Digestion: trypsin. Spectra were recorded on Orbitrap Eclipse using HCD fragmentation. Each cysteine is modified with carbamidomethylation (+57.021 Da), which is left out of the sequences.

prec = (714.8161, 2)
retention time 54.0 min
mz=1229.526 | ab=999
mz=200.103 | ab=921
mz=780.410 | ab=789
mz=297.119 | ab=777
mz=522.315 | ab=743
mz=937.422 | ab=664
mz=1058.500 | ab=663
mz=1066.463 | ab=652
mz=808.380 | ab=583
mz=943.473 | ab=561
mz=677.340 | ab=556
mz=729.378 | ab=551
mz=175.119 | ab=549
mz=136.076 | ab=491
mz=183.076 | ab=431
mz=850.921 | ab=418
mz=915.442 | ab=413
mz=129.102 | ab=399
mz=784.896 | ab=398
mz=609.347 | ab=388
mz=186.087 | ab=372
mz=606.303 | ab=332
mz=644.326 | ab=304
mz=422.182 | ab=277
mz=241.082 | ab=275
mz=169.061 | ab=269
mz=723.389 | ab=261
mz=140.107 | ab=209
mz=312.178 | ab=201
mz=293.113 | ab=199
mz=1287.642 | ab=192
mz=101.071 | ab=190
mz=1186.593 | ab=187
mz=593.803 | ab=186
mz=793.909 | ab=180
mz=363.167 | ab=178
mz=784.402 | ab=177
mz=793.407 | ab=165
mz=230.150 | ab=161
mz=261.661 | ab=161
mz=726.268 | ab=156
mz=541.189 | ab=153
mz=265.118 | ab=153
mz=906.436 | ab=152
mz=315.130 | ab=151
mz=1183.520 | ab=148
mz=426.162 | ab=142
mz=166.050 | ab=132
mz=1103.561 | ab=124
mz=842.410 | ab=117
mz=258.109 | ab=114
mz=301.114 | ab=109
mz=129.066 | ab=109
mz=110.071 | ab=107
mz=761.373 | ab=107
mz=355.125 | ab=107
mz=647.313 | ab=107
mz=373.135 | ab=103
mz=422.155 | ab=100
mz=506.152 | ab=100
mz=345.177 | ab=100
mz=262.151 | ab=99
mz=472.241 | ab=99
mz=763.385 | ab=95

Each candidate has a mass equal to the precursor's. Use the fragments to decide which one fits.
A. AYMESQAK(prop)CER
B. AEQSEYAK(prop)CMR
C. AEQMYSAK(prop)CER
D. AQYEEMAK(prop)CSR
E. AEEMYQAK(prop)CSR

D, which is AQYEEMAK(prop)CSR.

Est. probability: 90%
Explained peaks: 175.119 is y1+ +R, 262.151 is y2+ +S, 422.182 is y3+ +C, 606.303 is y4+ +K(prop), 677.340 is y5+ +A, 808.380 is y6+ +M, 937.422 is y7+ +E, 1066.463 is y8+ +E, 1229.526 is y9+ +Y, 200.103 is b2+ +AQ, 363.167 is b3+ +Y, 183.076 is b2-NH3+, 422.155 is internal YEE, 101.071 is Imm-Q, 136.076 is Imm-Y